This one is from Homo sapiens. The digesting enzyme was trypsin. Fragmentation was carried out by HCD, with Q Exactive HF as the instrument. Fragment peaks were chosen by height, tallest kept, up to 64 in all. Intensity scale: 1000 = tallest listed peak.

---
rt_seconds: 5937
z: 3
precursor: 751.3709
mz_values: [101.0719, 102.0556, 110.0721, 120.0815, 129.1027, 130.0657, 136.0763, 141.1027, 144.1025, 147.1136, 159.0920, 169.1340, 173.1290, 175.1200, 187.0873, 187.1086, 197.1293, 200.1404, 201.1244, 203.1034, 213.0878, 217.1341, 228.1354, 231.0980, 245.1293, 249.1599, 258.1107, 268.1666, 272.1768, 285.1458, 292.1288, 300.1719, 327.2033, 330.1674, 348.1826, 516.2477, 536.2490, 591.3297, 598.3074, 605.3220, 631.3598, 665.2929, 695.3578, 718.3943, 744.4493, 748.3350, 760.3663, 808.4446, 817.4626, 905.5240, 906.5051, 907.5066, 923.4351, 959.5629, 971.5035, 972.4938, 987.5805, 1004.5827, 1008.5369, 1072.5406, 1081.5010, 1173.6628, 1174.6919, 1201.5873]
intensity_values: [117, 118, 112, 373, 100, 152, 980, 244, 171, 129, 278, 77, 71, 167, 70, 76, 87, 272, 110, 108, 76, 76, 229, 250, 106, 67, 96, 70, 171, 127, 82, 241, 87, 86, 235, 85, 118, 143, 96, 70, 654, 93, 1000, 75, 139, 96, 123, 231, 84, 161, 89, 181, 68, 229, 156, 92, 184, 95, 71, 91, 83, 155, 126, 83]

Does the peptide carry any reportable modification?
Yes. Reportable: oxidation on M15.

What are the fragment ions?
immonium Q at 101.0719 | immonium E at 102.0556 | immonium F at 120.0815 | immonium Y at 136.0763 | immonium W at 159.0920 | y1 at 175.1200 | int. ET-CO at 203.1034 | int. ET-H2O at 213.0878 | int. PF-CO at 217.1341 | int. ET at 231.0980 | int. PF at 245.1293 | int. QE at 258.1107 | a2 at 272.1768 | int. YQ at 292.1288 | b2 at 300.1719 | y5²⁺ at 348.1826 | b4 at 516.2477 | int. PFYQ at 536.2490 | y4 at 598.3074 | y5-CH4SO at 631.3598 | int. PFYQE at 665.2929 | y5 at 695.3578 | b6 at 760.3663 | y6 at 808.4446 | y7-CH4SO at 907.5066 | b7 at 923.4351 | y7 at 971.5035 | y8 at 1072.5406 | y9 at 1201.5873

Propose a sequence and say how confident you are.
IWSEPFYQETYLPYM[Oxidation]IR - 0.99

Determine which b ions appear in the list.
b2, b4, b6 and b7.

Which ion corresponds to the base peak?
The peak at m/z 695.3578 belongs to y5, i.e. the last 5 residues (PYMIR), charge 1+.

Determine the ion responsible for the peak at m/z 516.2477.
Ion b4 is the peak at m/z 516.2477: the first 4 residues (IWSE), charge 1+.

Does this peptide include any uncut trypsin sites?
No, none.